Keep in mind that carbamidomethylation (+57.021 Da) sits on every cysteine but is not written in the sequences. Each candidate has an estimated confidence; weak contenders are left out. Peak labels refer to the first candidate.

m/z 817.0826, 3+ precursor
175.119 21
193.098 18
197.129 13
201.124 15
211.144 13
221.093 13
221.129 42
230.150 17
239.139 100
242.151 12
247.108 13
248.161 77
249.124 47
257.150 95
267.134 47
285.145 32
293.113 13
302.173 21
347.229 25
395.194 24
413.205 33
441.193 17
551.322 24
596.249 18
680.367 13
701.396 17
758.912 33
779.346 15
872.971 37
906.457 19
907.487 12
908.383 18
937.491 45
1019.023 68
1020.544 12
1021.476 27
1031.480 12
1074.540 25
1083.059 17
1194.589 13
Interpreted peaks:
internal VT	201.12
y2-H2O	230.15
y4-NH3²⁺	239.14
internal LQ	242.15
y2	248.16
a2	257.15
b2-H2O	267.13
b2	285.15
internal YE	293.11
y3	347.23
b3-H2O	395.19
b3	413.21
y5	551.32
y6	680.37
y12²⁺	701.40
y13²⁺	758.91
y15²⁺	872.97
y8	907.49
y16²⁺	937.49
y17²⁺	1019.02
y18-NH3²⁺	1074.54
y18²⁺	1083.06
Peptide call: [Acetyl]-ELQYEIDDRPQINLEGFVTK (likely)
Precursor neutral mass: 2448.226 Da

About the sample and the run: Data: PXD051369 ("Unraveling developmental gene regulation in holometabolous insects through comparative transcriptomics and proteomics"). The sample derives from Bombyx mori. The sample: material: whole animal; time: egg, freshly laid (white); stage: egg. For digestion, trypsin was used. MS instrument: Orbitrap Exploris 480 | fragmentation: HCD.